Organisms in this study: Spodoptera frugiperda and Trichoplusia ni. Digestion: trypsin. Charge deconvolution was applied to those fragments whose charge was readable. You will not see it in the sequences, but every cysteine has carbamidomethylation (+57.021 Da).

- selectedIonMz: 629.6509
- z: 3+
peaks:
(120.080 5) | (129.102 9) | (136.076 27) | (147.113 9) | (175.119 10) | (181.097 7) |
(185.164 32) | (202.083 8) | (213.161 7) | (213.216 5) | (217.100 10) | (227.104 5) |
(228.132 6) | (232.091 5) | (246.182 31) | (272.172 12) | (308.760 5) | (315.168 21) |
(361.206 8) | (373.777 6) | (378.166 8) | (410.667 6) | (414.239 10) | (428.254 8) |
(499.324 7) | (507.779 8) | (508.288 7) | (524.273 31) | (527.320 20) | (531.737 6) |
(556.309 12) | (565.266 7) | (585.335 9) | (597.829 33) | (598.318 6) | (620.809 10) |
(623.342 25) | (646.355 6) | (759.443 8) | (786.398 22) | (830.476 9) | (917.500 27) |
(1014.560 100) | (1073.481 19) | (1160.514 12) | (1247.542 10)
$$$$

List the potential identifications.
IVSNLLSSGDDYVYDVK
Probability correct: 99%

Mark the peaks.
185.164 is a2; 246.182 is y2; 524.273 is y4; 136.076 is Y immonium; 623.342 is y5; 786.398 is y6; 315.168 is SNL internal; 527.320 is b5; 1073.481 is y9; 1160.514 is y10; 414.239 is b4; 1247.542 is y11; 129.102 is y1-H2O; 147.113 is y1; 378.166 is DYV internal; 202.083 is SN internal; 428.254 is SNLL internal; 361.206 is y3; 499.324 is a5; 213.161 is b2; 228.132 is NL internal

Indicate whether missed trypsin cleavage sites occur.
The peptide contains none.